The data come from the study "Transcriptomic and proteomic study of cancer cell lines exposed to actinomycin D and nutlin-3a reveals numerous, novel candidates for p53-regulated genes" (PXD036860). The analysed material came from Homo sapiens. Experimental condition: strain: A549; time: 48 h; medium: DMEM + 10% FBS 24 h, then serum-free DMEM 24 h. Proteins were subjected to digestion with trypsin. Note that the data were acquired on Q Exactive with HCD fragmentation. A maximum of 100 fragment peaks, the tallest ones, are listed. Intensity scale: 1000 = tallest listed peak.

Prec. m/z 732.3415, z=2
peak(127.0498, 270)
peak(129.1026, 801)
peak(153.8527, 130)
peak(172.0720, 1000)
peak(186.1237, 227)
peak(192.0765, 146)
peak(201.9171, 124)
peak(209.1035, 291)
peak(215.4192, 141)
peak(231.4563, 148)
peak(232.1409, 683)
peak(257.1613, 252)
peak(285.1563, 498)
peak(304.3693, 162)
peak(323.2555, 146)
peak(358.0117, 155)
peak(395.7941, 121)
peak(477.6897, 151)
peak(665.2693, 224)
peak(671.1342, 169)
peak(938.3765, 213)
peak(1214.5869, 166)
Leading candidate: KDGPLDM[Oxidation]RMDGGR
Certainty: less likely
Alternative assignments: KDGPLDMRM[Oxidation]DGGR - less likely
The site of the modification is ambiguous.
Explained peaks for the leading candidate: 232.14 (y2)